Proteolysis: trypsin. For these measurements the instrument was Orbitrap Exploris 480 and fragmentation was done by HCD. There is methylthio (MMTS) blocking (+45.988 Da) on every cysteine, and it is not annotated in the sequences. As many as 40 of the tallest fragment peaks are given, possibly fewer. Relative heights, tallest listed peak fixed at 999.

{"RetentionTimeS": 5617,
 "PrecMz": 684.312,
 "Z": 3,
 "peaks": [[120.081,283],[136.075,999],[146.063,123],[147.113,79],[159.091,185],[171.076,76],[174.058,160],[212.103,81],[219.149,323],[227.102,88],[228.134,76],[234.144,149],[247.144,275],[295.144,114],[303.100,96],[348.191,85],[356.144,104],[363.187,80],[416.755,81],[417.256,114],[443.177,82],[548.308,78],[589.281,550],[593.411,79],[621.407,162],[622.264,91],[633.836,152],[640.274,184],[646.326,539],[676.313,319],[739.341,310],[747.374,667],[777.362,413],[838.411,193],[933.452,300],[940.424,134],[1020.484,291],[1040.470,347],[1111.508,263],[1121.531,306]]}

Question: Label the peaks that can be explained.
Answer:
147.113 → y1 +K
234.144 → y2 +S
363.187 → y3 +E
589.281 → y5 +PE
295.144 → y5(2+)
676.313 → y6 +S
777.362 → y7 +T
940.424 → y8 +Y
174.058 → b1 +[Acetyl]-M
303.100 → b2 +E
640.274 → b5 +LSH
739.341 → b6 +V
838.411 → b7 +V
1040.470 → b9 +SD
1111.508 → b10 +A
622.264 → b5-18
146.063 → a1
227.102 → internal PE
356.144 → internal PEE
443.177 → internal SPEE
136.075 → imm(Y)

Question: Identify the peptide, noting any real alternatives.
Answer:
1. [Acetyl]-MELSHVVSDAYTSPEESK (99%)